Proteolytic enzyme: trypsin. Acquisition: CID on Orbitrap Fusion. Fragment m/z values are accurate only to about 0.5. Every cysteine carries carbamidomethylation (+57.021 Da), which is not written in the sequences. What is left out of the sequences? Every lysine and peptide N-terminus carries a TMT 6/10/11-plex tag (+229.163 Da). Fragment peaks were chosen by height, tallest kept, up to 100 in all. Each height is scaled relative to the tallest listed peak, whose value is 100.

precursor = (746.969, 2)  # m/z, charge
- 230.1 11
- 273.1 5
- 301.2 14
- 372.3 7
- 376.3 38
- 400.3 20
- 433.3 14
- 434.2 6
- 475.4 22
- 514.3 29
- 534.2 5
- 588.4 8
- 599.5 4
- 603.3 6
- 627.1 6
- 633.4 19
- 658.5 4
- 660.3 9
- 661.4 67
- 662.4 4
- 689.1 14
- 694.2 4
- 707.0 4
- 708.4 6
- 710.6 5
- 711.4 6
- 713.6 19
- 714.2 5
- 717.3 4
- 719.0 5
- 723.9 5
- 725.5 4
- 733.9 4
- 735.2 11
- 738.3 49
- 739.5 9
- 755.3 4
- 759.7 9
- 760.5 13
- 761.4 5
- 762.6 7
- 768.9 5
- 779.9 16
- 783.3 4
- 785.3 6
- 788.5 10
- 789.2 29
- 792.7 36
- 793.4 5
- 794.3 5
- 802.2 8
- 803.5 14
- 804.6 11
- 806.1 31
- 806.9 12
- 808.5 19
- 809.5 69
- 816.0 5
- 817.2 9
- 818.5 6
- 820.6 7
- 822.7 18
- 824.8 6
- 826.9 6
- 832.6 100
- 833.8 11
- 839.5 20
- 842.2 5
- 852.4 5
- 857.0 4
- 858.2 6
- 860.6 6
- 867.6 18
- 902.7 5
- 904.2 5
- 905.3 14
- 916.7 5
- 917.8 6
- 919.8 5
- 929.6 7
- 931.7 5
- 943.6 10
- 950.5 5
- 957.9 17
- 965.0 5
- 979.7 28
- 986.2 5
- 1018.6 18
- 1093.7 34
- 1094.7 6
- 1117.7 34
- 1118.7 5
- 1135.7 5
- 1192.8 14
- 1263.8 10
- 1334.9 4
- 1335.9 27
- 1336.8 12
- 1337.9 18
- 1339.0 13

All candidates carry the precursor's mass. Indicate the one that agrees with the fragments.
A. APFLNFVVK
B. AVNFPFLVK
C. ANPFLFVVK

(B)

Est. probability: 0.99
Annotation:
b1: 301.2
a2: 372.3
y1: 376.3
b2: 400.3
y2: 475.4
b3: 514.3
y3: 588.4
a4: 633.4
b4: 661.4
b4 iso1: 662.4
p-H2O(2+): 738.3
y5: 832.6
y6: 979.7
b7: 1018.6
y7: 1093.7
y7 iso1: 1094.7
b8: 1117.7
b8 iso1: 1118.7
y8: 1192.8